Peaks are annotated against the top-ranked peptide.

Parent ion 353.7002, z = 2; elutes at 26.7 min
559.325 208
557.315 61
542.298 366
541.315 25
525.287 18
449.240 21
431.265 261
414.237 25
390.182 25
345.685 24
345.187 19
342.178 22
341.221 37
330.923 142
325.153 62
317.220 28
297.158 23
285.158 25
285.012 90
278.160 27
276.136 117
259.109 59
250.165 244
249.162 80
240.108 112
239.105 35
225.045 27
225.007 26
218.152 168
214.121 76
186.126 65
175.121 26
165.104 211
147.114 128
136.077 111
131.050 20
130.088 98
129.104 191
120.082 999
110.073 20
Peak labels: 147.114 is y(1), 218.152 is y(2), 317.220 is y(3), 431.265 is y(4), 559.325 is y(5), 276.136 is b(2), 390.182 is b(3), 129.104 is y(1)-H2O, 130.088 is y(1)-NH3, 414.237 is y(4)-NH3, 542.298 is y(5)-NH3, 259.109 is b(2)-NH3, 345.187 is p-NH3^2+, 186.126 is int(NV-CO), 214.121 is int(NV), 285.158 is int(NVA), 342.178 is int(QNV), 120.082 is Imm-F
Peptide call: FQNVAK
Probability correct: 99%
Monoisotopic mass: 705.3810 Da; Mass error: +6.9 ppm; Bond coverage: 5 of 5; Neutral mass: 705.386 Da

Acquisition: Species sampled: Homo sapiens. Peptides were produced with trypsin as the protease. Fragmented by HCD.